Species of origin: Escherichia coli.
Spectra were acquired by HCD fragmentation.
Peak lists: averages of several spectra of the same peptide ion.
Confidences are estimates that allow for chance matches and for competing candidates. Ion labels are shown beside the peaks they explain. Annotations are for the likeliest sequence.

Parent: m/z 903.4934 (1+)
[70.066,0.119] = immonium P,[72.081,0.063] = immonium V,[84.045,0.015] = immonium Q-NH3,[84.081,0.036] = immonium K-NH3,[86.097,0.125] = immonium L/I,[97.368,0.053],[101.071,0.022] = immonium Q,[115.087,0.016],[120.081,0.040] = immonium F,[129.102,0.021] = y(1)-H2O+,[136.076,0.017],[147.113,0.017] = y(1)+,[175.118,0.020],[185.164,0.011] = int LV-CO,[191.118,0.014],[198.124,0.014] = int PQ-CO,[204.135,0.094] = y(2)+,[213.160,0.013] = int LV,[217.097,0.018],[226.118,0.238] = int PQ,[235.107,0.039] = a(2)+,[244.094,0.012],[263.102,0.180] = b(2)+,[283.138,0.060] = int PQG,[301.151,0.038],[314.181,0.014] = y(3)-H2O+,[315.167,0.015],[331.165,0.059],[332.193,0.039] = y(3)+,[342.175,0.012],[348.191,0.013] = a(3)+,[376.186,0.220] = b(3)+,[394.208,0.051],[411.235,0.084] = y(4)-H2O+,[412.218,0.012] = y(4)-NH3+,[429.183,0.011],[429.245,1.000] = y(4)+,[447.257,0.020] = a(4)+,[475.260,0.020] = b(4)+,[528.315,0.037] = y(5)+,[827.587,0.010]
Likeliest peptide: N[+0.9840]FLVPQGK 99%
Molecular formula: C42H66N10O12; Monoisotopic mass: 902.4862 Da; Explained intensity: 88%; Bond coverage: 6 of 7; Taxon: Escherichia coli; Order not fixed by the main ion series: N1-F2